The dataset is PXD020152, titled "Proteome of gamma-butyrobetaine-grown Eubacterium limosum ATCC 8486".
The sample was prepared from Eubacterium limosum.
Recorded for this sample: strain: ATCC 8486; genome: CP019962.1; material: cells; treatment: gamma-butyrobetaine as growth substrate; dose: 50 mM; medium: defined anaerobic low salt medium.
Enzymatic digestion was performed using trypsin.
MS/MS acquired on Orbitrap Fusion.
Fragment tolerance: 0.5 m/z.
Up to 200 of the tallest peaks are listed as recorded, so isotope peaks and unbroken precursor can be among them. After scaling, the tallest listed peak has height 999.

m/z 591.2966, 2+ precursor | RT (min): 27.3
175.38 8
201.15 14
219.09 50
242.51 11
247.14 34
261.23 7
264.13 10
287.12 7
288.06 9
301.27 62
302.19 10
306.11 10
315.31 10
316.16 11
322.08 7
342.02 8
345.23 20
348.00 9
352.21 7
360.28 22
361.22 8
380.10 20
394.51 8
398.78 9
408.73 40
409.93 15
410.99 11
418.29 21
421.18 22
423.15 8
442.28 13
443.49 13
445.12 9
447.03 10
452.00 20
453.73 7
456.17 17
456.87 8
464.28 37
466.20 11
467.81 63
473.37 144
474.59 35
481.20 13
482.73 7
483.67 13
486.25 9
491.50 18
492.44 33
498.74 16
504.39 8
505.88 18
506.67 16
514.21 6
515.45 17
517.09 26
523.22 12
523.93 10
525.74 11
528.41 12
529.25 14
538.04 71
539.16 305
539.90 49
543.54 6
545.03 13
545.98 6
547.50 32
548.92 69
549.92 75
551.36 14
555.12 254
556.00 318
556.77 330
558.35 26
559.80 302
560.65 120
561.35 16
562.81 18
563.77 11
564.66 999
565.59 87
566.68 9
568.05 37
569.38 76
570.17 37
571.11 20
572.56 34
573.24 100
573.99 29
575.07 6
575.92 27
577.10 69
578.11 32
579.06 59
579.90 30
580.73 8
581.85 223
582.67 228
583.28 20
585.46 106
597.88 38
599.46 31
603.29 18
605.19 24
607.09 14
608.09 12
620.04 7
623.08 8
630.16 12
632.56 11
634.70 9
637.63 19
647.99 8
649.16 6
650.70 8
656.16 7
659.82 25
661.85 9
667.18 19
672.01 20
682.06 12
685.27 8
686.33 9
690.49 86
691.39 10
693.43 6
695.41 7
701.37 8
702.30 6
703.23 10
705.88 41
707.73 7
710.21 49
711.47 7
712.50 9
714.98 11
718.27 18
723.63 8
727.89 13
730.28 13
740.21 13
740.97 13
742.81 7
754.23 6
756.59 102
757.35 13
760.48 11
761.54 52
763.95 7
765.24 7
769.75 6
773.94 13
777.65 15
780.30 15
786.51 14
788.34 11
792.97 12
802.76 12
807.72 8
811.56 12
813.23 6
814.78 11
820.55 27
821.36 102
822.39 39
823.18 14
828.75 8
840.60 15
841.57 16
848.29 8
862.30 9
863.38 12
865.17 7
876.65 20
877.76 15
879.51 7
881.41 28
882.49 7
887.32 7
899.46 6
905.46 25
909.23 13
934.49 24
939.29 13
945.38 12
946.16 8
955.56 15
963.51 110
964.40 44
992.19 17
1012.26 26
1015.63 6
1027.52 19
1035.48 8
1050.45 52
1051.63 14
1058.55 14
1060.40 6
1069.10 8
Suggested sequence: MSSDAILYGPK
Confidence: 0.90
Modifications: none
Formula: C52H84N12O17S
Calculated monoisotopic mass: 1180.5798 Da
Precursor mass error: -1.0 ppm
Intensity explained: 11%
Cleavages seen: 8 of 10
Protein: Transcriptional regulator (B2M23_02645, A0AAC9QRP2)
Position in protein: 62-72
Precursor neutral mass: 1180.579 Da
Residues whose order the peaks leave open: G9-K11
Fragment annotation:
301.27  y3
464.28  y4
690.49  y6
761.54  y7
876.65  y8
963.51  y9
1050.45  y10
219.09  b2
421.18  b4
605.19  b6
881.41  b8
473.37  y9-H2O^2
691.39  y6+i
882.49  b8+i
964.40  y9+i
1051.63  y10+i